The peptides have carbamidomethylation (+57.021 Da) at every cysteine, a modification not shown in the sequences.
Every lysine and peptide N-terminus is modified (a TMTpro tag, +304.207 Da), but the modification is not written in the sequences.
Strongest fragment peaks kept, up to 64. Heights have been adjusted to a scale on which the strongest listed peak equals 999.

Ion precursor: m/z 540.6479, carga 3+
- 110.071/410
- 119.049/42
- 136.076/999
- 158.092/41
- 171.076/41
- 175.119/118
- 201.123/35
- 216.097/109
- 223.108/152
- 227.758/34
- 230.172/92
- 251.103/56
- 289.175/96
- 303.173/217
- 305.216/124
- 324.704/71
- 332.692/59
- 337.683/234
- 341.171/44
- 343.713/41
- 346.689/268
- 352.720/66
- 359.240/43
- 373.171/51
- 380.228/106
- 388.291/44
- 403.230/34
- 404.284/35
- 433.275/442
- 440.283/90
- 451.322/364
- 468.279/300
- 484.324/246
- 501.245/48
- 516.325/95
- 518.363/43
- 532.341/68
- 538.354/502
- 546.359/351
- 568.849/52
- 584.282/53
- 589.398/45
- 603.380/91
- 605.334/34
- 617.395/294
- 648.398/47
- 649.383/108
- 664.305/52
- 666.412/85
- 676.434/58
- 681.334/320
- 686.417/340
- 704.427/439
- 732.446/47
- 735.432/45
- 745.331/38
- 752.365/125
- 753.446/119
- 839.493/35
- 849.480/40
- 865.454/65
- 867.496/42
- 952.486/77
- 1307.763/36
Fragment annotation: 136.076 -> immonium Y; 216.097 -> int(SQ); 223.108 -> int(SY-28); 251.103 -> int(SY); 305.216 -> tag ion; 324.704 -> y(3)-18(2+); 433.275 -> b(1); 451.322 -> y(1); 518.363 -> a(2); 538.354 -> y(2); 546.359 -> b(2); 589.398 -> a(3); 617.395 -> b(3); 648.398 -> y(3)-18; 649.383 -> y(3)-17; 666.412 -> y(3); 676.434 -> a(4); 686.417 -> b(4)-18; 704.427 -> b(4); 735.432 -> y(4)-18; 753.446 -> y(4); 839.493 -> a(5); 849.480 -> b(5)-18; 867.496 -> b(5)
Proposed peptides:
  QLASYSQSK [0.99]
Formula: C59[13C]14H120N14[15N]4O22; Monoisotopic mass: 1618.9176 Da; Precursor error: +2.7 ppm; Matched intensity: 55%; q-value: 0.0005; Protein: Mitochondrial 2-oxoglutarate/malate carrier protein (SLC25A11, Q02978); Species: Homo sapiens; Neutral mass: 1618.922 Da; Termini: one end was not made by the enzyme; Order not shown by the fragments: none

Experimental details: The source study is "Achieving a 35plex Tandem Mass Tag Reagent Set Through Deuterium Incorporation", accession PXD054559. The sample originates from Homo sapiens. Cleavage enzyme: trypsin. Fragmentation technique: HCD.